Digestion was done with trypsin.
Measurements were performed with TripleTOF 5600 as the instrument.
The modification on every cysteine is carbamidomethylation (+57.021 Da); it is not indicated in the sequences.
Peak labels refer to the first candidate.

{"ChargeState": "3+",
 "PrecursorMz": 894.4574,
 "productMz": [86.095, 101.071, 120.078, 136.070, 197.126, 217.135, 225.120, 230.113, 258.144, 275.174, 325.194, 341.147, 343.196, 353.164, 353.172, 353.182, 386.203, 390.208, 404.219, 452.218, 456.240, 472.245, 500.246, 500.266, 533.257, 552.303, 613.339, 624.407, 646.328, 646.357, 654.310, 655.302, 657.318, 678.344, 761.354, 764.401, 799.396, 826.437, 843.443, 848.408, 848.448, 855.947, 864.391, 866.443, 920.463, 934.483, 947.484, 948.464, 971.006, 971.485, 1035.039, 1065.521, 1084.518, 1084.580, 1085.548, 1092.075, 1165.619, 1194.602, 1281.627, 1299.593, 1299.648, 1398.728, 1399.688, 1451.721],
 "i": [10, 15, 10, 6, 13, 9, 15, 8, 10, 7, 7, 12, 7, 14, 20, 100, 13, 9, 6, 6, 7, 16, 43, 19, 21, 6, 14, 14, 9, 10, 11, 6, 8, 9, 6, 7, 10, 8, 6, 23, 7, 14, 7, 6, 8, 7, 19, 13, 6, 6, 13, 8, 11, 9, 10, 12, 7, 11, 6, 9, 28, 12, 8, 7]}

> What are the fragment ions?
275.174 (y2) | 404.219 (y3) | 533.257 (y4) | 646.328 (y5) | 761.354 (y6) | 848.408 (y7) | 947.484 (y8) | 1084.518 (y9) | 1299.593 (y11) | 799.396 (y14²⁺) | 855.947 (y15²⁺) | 225.120 (b2) | 353.182 (b3) | 500.246 (b4) | 613.339 (b5) | 971.485 (b8) | 1084.580 (b9) | 258.144 (y2-NH3) | 386.203 (y3-H2O) | 1281.627 (y11-H2O) | 197.126 (a2) | 230.113 (TQ internal) | 343.196 (TQL internal) | 86.095 (immonium L/I) | 101.071 (immonium Q) | 120.078 (immonium F)

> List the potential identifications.
[Gln->pyro-Glu]-QLQFLETQLAQVSQHVSDLEEQK (confidence 99%)